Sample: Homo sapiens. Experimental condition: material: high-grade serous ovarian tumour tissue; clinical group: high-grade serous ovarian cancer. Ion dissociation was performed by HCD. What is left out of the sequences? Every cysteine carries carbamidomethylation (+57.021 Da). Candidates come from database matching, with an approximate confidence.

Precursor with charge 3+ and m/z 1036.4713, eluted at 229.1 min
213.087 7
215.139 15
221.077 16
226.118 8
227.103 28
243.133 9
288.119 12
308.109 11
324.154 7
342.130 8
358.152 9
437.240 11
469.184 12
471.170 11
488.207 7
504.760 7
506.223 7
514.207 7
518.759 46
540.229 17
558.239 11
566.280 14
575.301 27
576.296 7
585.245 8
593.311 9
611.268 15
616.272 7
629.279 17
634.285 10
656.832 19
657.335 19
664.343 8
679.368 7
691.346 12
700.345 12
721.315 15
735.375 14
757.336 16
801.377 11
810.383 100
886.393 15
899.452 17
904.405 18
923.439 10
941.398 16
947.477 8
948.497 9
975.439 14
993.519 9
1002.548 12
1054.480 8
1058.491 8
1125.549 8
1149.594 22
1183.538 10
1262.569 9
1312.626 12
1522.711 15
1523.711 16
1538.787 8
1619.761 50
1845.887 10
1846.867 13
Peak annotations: y14(2+) = 810.383, y14 = 1619.761, internal PE = 227.103, b8 = 904.405, b5-H2O = 540.229, b6 = 629.279, y8 = 941.398, b7 = 757.336, y2 = 221.077, y13+i = 1523.711, y13 = 1522.711, y6 = 721.315, b6-H2O = 611.268, a2 = 215.139, b8-H2O = 886.393, b9 = 975.439, internal PPLEE = 566.280, internal TAD = 288.119, y4 = 471.170, y14-H2O(2+) = 801.377, b5 = 558.239, y3 = 308.109, internal EPPL = 437.240, y10 = 1183.538, y16(2+) = 923.439, b2 = 243.133, b12 = 1262.569, internal GYH = 358.152, y9 = 1054.480, b10-H2O = 1058.491, internal DPE = 342.130, internal PEP = 324.154, internal DP = 213.087, internal PPLEEL = 679.368
Peptide: EIEDAAQFATADPEPPLEELGYHIYSSD
Certainty: high, 99%
Modifications: none
Molecular formula: C138H199N31O51
Monoisotopic mass: 3106.3931 Da
Error: -0.3 ppm
Matched intensity: 60%
Bond coverage: 16 of 27
Protein match: Pyruvate dehydrogenase E1 component subunit alpha, somatic form, mitochondrial (PDHA1, P08559)
Protein positions: 345-372
Taxon: Homo sapiens
Neutral mass: 3106.392 Da
Residues the ladder does not order: E1-I2, E3-A5, T10-D12, P13-E14, P16-E18, G21-Y22, H23-I24, S27-D28